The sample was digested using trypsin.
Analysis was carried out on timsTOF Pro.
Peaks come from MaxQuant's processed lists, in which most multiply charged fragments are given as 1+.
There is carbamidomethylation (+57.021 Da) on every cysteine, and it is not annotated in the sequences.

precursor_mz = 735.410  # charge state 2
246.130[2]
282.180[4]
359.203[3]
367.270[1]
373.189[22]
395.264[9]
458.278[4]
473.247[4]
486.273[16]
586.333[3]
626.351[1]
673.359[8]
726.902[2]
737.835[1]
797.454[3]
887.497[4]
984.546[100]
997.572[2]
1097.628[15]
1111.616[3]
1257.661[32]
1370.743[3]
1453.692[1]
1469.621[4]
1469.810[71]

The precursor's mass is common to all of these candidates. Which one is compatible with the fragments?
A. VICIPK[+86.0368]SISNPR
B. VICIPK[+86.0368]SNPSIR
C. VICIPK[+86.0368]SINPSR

Candidate C: VICIPK[+86.0368]SINPSR. Count of matched b and y ions: 12 for A, 10 for B and 14 for C.

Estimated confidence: 90%
Peak identities: 984.55 y8; 1469.81 precursor; 1257.66 y10; 373.19 b3; 486.27 b4; 1097.63 y9; 673.36 y6; 887.50 y7; 458.28 a4; 473.25 y4; 359.20 y3; 1111.62 b9; 797.45 b6; 1370.74 y11; 586.33 y5; 726.90 precursor-NH3^2; 997.57 b8; 626.35 internal PK[+86.0368]SIN